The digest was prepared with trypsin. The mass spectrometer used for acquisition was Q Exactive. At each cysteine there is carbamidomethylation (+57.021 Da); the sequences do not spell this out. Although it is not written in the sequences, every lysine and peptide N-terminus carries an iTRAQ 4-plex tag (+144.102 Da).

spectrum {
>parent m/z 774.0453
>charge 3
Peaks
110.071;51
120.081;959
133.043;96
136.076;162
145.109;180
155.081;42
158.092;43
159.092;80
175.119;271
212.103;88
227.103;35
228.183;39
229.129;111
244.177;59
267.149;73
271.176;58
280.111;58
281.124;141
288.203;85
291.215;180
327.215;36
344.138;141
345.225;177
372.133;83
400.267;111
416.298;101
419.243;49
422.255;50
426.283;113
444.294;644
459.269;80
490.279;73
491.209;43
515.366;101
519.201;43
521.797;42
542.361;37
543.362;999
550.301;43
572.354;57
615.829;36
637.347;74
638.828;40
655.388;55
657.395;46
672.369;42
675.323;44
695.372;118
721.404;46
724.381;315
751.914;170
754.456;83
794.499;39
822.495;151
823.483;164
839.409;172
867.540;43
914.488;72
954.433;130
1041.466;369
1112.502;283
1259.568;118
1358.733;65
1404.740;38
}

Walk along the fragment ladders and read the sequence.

Converting the precursor at m/z 774.0453 (3+) to neutral mass gives 2319.114 Da.

y series, C-terminal residue first, counted from water plus a proton (19.018):
y1 175.119: +156.101 = R
y2 288.203: +113.084 = L/I
y3 419.243: +131.040 = M
y4 490.279: +71.036 = A
y5 637.347: +147.068 = F
y6 724.381: +87.034 = S
y7 839.409: +115.028 = D
y8 954.433: +115.024 = D
y9 1041.466: +87.033 = S
y10 1112.502: +71.036 = A
y11 1259.568: +147.066 = F
Last y ion to whole peptide (MH+): 1060.55 = a stretch of undetermined residues

b series, read from the N-terminus, beginning at a proton (1.007):
b1 244.177: +243.170 = V with the terminal +144.10
b2 345.225: +101.048 = T
b3 444.294: +99.069 = V
b4 543.362: +99.068 = V
b 754.456: +211.094 = a gap that may be N + P (this step gives no order)
b 914.488: +160.032 = C(+57.02)

From b 914.488, y 1259.568 and the neutral mass: 147.07 = F

From these steps alone: VTVV<gap 211.094>CFFASDDSFAMLR. I and L are not distinguished.

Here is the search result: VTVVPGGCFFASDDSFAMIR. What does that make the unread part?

The gap of 211.094 is PGG, calculated 211.096.
Whole peptide: calculated 2319.115 Da, measured 2319.114.

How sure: almost certain, 99%
Peak labels:
y_1	175.119
y_2	288.203
y_3	419.243
y_4	490.279
y_5	637.347
y_6	724.381
y_7	839.409
y_8	954.433
y_9	1041.466
y_10	1112.502
y_11	1259.568
b_1	244.177
b_2	345.225
b_3	444.294
b_4	543.362
b_7	754.456
b_8	914.488
y_1-NH3	158.092
y_2-NH3	271.176
b_2-H2O	327.215
b_3-H2O	426.283
a_3	416.298
a_4	515.366
int(PG)	155.081
int(PGG)	212.103
int(PGGC)	372.133
int(PGGCF)	519.201
imm(F)	120.081
imm(C(cam))	133.043
cleaved tag	145.109